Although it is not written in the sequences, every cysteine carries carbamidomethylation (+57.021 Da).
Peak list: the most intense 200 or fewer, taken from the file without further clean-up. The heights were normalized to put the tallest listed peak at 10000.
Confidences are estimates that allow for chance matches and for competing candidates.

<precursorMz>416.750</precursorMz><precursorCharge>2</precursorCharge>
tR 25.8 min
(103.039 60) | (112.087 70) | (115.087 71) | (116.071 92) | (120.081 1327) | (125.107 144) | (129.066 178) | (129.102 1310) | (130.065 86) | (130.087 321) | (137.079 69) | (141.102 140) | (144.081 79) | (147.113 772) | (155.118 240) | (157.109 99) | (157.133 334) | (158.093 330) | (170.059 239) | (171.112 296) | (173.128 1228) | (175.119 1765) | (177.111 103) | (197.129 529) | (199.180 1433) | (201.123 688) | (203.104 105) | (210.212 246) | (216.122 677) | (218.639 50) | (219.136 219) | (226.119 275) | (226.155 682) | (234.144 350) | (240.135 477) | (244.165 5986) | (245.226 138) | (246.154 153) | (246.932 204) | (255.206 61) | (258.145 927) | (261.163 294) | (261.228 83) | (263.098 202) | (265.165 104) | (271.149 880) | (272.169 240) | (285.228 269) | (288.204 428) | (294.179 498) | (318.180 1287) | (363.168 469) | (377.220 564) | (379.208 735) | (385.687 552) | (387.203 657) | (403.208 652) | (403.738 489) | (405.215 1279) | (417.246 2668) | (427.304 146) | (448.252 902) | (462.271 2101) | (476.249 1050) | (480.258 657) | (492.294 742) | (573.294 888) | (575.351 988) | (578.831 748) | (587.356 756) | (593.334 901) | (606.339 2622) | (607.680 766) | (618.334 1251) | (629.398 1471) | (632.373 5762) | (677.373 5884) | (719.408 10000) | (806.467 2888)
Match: LSGIFAPK (confidence 99%)
Modifications: none | Molecular formula: C40H65N9O10 | Monoisotopic mass: 831.4854 Da | Intensity explained: 47% | Bonds covered: 6 of 7 | Species: Chlamydomonas reinhardtii | Precursor neutral mass: 831.485 Da | Order not shown by the fragments: F5-A6
Peak identities:
mz,ion
147.113,y(1)
244.165,y(2)
462.271,y(4)
575.351,y(5)
632.373,y(6)
719.408,y(7)
201.123,b(2)
258.145,b(3)
129.102,y(1)-H2O
130.087,y(1)-NH3
226.155,y(2)-H2O
240.135,b(3)-H2O
173.128,a(2)
171.112,internal GI
318.180,internal GIF
405.215,internal SGIF
120.081,immonium F

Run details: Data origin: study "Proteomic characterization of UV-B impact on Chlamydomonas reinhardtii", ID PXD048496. Sample: Chlamydomonas reinhardtii. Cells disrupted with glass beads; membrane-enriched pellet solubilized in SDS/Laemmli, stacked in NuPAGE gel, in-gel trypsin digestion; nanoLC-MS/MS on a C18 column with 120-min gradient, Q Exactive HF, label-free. The sample: material: cells, membrane-enriched pellet; treatment: control (UV-B blocked); time: 16 h; medium: High Salt Medium. Proteins were proteolysed with trypsin. What were the spectra measured on? Q Exactive HF.